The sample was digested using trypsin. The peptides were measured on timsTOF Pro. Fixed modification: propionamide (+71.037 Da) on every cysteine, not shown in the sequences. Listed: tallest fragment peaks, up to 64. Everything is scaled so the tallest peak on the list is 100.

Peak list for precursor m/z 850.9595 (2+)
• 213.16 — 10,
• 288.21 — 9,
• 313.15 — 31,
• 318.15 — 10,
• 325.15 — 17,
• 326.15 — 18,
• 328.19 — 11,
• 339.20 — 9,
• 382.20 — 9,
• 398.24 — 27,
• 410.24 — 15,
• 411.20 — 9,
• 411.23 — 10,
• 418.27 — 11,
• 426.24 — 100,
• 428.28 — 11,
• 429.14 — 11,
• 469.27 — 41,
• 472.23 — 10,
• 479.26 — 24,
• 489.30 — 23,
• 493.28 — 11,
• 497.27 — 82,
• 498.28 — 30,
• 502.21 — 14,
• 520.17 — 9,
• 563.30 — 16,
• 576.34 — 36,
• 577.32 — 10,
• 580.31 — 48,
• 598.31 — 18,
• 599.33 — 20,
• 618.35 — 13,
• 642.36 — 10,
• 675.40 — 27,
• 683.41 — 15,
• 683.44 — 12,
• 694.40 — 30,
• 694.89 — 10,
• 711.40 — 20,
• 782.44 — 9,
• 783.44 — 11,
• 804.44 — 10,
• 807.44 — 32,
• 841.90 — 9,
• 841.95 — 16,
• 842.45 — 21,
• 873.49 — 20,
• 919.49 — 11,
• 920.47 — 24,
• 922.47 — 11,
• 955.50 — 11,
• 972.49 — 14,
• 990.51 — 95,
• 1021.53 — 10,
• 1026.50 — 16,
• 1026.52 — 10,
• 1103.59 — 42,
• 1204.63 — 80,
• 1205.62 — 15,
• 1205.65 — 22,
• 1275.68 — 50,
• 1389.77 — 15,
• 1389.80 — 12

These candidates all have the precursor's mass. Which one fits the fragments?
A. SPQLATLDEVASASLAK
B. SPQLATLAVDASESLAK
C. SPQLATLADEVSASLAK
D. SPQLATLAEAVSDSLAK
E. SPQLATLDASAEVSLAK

Choose C, SPQLATLADEVSASLAK.

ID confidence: almost certain
Fragment assignments: 426.24 (b4), 990.51 (y10), 497.27 (b5), 1204.63 (y12), 1275.68 (y13), 580.31 (b6-H2O), 1103.59 (y11), 469.27 (a5), 576.34 (y6), 807.44 (y16(2+)), 313.15 (b3), 398.24 (a4), 675.40 (y7), 479.26 (b5-H2O), 489.30 (y5), 842.45 (parent-NH3(2+)), 711.40 (b7), 598.31 (b6), 841.95 (parent-H2O(2+)), 683.41 (a7), 972.49 (y10-H2O), 418.27 (y4), 919.49 (y9), 694.89 (y14(2+)), 804.44 (y8), 1026.52 (b10), 782.44 (b8), 339.20 (internal-PQL)